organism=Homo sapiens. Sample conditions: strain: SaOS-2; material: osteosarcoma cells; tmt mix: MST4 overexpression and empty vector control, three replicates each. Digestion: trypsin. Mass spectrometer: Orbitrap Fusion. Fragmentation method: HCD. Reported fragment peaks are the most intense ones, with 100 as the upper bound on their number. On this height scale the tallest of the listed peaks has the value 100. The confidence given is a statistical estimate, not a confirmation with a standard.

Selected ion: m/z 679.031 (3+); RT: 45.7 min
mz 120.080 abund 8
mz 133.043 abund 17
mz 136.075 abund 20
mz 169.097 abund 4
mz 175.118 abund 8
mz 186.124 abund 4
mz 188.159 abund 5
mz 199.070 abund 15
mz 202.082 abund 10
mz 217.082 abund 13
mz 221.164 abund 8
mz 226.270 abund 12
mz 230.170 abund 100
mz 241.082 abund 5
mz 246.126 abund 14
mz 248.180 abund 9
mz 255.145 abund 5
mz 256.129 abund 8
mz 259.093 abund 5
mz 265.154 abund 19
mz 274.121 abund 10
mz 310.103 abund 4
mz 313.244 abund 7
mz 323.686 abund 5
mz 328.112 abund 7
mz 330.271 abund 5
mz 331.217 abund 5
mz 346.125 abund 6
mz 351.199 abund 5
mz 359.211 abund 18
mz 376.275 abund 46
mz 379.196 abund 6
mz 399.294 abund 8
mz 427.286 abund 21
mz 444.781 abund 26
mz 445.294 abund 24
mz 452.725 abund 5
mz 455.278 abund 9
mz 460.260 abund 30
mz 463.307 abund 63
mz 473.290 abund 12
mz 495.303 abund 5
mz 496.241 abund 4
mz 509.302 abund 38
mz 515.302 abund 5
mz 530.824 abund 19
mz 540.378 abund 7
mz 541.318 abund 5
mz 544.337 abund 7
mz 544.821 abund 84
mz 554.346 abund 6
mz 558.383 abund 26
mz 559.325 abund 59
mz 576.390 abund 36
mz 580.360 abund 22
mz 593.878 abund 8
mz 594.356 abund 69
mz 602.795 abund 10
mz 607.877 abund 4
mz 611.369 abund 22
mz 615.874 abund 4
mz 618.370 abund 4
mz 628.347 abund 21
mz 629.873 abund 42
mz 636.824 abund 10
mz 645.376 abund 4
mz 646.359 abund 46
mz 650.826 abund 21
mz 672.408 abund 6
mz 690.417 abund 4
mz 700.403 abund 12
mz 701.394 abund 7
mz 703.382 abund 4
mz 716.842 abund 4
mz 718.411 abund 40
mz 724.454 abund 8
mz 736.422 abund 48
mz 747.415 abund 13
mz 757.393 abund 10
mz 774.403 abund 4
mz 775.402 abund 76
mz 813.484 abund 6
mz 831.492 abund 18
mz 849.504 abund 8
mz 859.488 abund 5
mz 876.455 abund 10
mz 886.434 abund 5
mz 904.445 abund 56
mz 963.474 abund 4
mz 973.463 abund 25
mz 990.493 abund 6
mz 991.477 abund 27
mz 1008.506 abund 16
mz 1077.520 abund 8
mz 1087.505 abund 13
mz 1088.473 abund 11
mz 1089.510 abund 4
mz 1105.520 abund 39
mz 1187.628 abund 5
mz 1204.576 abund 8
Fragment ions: no assignments
Proposed sequence: none found
Precursor neutral mass: 2034.071 Da